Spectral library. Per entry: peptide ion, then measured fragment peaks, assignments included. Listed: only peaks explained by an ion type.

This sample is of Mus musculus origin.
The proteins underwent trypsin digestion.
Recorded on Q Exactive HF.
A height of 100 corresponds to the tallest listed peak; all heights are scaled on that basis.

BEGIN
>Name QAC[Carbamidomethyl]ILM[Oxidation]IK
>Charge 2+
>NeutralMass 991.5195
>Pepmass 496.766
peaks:
- 101.071 (18%) a1
- 129.102 (59%) y1-H2O
- 130.086 (29%) y1-NH3
- 133.043 (73%) Imm-C(cam)
- 147.113 (62%) y1
- 172.108 (36%) a2
- 182.092 (24%) b2-H2O
- 183.076 (27%) b2-NH3
- 200.103 (30%) b2
- 242.186 (7%) y2-H2O
- 260.196 (33%) y2
- 342.122 (15%) b3-H2O
- 343.106 (97%) b3-NH3
- 343.233 (14%) y3-CH4SO
- 360.133 (6%) b3
- 374.209 (22%) ILM[Oxidation] internal
- 387.204 (5%) C[Carbamidomethyl]IL internal
- 397.218 (6%) y6++
- 407.232 (51%) y3
- 455.206 (5%) b4-H2O
- 456.189 (5%) b4-NH3
- 456.316 (36%) y4-CH4SO
- 487.761 (92%) precursor-H2O++
- 520.315 (100%) y4
- 534.240 (5%) C[Carbamidomethyl]ILM[Oxidation] internal
- 568.291 (19%) b5-H2O
- 569.400 (23%) y5-CH4SO
- 633.400 (38%) y5
- 715.324 (18%) b6-H2O
- 729.432 (25%) y6-CH4SO
- 793.431 (31%) y6
- 800.467 (5%) y7-CH4SO
- 864.465 (6%) y7
END
Posterior probability: 99%

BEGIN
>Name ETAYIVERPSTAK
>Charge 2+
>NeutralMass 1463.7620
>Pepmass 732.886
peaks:
- 102.055 (16%) a1
- 129.103 (29%) y1-H2O
- 130.087 (17%) y1-NH3
- 136.076 (78%) Imm-Y
- 147.113 (26%) y1
- 185.092 (14%) PS internal
- 200.139 (57%) y2-H2O
- 201.123 (17%) y2-NH3
- 203.103 (17%) a2
- 211.108 (5%) VE-H2O internal
- 213.087 (39%) b2-H2O
- 218.149 (8%) y2
- 229.117 (5%) VE internal
- 231.098 (21%) b2
- 235.108 (6%) AY internal
- 284.124 (39%) b3-H2O
- 302.134 (52%) b3
- 348.191 (6%) AYI internal
- 437.202 (23%) a4
- 447.187 (20%) b4-H2O
- 465.197 (17%) b4
- 500.793 (5%) y9++
- 503.281 (7%) y5
- 560.266 (6%) b5-H2O
- 582.321 (16%) y10++
- 617.841 (27%) y11++
- 659.381 (16%) y6
- 723.886 (26%) precursor-H2O++
- 788.427 (37%) y7
- 869.480 (6%) y8-H2O
- 887.492 (100%) y8
- 962.489 (7%) b8
- 1000.579 (80%) y9
- 1163.643 (33%) y10
- 1234.661 (22%) y11
END
Posterior probability: 99%

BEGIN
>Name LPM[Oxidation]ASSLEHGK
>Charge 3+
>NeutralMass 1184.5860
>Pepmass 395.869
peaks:
- 102.056 (28%) Imm-E
- 110.072 (78%) Imm-H
- 129.102 (89%) y1-H2O
- 130.086 (44%) y1-NH3
- 147.113 (100%) y1
- 171.100 (7%) y3++
- 183.149 (6%) a2
- 186.124 (5%) y2-H2O
- 204.134 (38%) y2
- 323.182 (6%) y3-H2O
- 341.193 (32%) y3
- 358.175 (37%) b3
- 403.163 (6%) PM[Oxidation]AS internal
- 406.193 (29%) y8-NH3++
- 452.225 (18%) y4-H2O
- 470.232 (15%) y4
- 516.242 (16%) b5
- 536.755 (15%) y10++
- 583.320 (12%) y5
- 757.378 (12%) y7
- 828.416 (15%) y8
END
Posterior probability: 99%

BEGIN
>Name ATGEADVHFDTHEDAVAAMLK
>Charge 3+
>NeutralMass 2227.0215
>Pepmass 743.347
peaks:
- 102.055 (7%) Imm-E
- 104.053 (19%) Imm-M
- 110.071 (52%) Imm-H
- 129.102 (34%) y1-H2O
- 130.086 (22%) y1-NH3
- 145.097 (100%) a2
- 147.112 (58%) y1
- 155.081 (21%) b2-H2O
- 159.076 (18%) TG internal
- 173.092 (75%) b2
- 187.071 (26%) GE internal
- 201.087 (9%) EA internal
- 212.103 (41%) b3-H2O
- 239.113 (11%) TH internal
- 258.108 (9%) GEA internal
- 260.196 (44%) y2
- 285.133 (7%) HF internal
- 288.119 (8%) TGE internal
- 316.113 (10%) EAD internal
- 341.144 (9%) b4-H2O
- 359.155 (19%) b4
- 373.135 (8%) GEAD internal
- 391.237 (22%) y3
- 400.161 (10%) HFD internal
- 462.271 (10%) y4
- 533.310 (25%) y5
- 542.774 (19%) y10++
- 593.297 (47%) y11++
- 632.379 (7%) y6
- 685.987 (33%) y19+++
- 703.416 (18%) y7
- 719.662 (20%) y20+++
- 719.998 (39%) y20+++ iso1
- 724.340 (31%) y13++
- 737.340 (17%) precursor-H2O+++
- 763.316 (21%) b14++
- 781.344 (8%) b8
- 792.874 (57%) y14++
- 798.832 (26%) b15++
- 818.441 (34%) y8
- 842.409 (21%) y15++
- 848.362 (10%) b16++
- 874.872 (8%) b17-H2O++
- 883.879 (24%) b17++
- 899.916 (25%) y16++
- 919.400 (21%) b18++
- 935.443 (39%) y17++
- 947.481 (32%) y9
- 1028.476 (85%) y19++
- 1043.435 (8%) b10
- 1044.443 (9%) b10 iso1
- 1084.540 (7%) y10
- 1185.586 (9%) y11
- 1300.612 (17%) y12
- 1301.612 (18%) y12 iso1
END
Posterior probability: 99%

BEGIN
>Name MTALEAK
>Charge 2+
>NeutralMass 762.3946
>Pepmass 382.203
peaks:
- 102.055 (3%) Imm-E
- 104.053 (100%) Imm-M
- 129.102 (28%) y1-H2O
- 130.086 (8%) y1-NH3
- 145.097 (3%) TA-CO internal
- 147.112 (23%) y1
- 155.081 (2%) TA-H2O internal
- 157.133 (8%) AL-CO internal
- 173.092 (11%) TA internal
- 183.076 (1%) EA-H2O internal
- 185.128 (13%) AL internal
- 200.139 (6%) y2-H2O
- 201.087 (1%) EA internal
- 201.123 (7%) y2-NH3
- 205.100 (43%) a2
- 215.084 (10%) b2-H2O
- 218.150 (58%) y2
- 233.095 (17%) b2
- 243.133 (8%) LE internal
- 286.122 (8%) b3-H2O
- 286.176 (10%) TAL internal
- 304.132 (2%) b3
- 307.679 (1%) y6-H2O++
- 314.171 (15%) ALE internal
- 329.181 (17%) y3-H2O
- 347.191 (17%) y3
- 385.207 (6%) ALEA internal
- 415.218 (9%) TALE internal
- 460.276 (26%) y4
- 531.312 (67%) y5
- 614.351 (4%) y6-H2O
- 632.360 (83%) y6
END
Posterior probability: 99%